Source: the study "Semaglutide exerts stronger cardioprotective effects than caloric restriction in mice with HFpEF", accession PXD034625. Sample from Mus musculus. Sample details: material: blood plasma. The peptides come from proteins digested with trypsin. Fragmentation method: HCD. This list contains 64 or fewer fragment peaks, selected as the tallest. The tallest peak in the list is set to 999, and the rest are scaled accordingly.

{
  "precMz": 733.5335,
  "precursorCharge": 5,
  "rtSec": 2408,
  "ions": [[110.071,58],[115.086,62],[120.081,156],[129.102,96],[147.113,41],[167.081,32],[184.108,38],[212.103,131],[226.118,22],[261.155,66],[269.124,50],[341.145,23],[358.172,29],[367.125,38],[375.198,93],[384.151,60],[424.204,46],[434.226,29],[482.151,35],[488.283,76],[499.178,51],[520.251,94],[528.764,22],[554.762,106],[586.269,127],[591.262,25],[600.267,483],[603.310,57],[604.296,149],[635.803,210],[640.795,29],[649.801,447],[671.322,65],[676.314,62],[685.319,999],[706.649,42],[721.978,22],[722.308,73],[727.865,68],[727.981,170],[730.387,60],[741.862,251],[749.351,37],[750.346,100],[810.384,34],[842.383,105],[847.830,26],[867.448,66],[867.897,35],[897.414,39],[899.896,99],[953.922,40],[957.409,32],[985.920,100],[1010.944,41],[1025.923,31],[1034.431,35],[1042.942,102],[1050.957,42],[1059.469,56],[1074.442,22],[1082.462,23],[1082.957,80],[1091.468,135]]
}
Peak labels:
mz,ion
147.11,y1 +K
261.16,y2 +N
375.20,y3 +N
488.28,y4 +I
603.31,y5 +D
750.35,y6 +M(+15.99)
897.41,y7 +F
749.35,y12(2+)
842.38,y14(2+) +GE
899.90,y15(2+) +D
957.41,y16(2+) +D
985.92,y17(2+) +G
1042.94,y18(2+) +N
1091.47,y19(2+) +P
727.98,y19(3+)
730.39,b6
867.45,b7 +H
434.23,b7(2+)
520.25,b9(2+) +GD
600.27,b10(2+) +C(+57.02)
649.80,b11(2+) +V
685.32,b12(2+) +A
741.86,b13(2+) +L
129.10,y1-H2O
358.17,y3-NH3
810.38,y14-CH4SO(2+)
867.90,y15-CH4SO(2+)
953.92,y17-CH4SO(2+)
1034.43,y18-NH3(2+)
1059.47,y19-CH4SO(2+)
1082.46,y19-H2O(2+)
1082.96,y19-NH3(2+)
269.12,b2-NH3
591.26,b10-H2O(2+)
640.80,b11-H2O(2+)
676.31,b12-H2O(2+)
1010.94,b19-NH3(2+)
184.11,PN-CO internal
212.10,PN internal
384.15,PNGD internal
499.18,PNGDD internal
110.07,imm H
120.08,imm F
Candidates, best first:
  ERFPSLHGDC(+57.02)VALPNGDDGEC(+57.02)RGNLFM(+15.99)DINNK, probability 99%
Modifications: carbamidomethylation on C10, carbamidomethylation on C21 and oxidation on M27
Chemical formula: C152H235N47O53S3
Theoretical neutral mass: 3662.6300 Da
Protein: Kininogen-1 (Kng1, O08677)
Protein positions: 208-239
Measured neutral mass: 3662.631 Da
Residues whose order the peaks leave open: E1-L6, G8-D9, G19-E20, C21-L25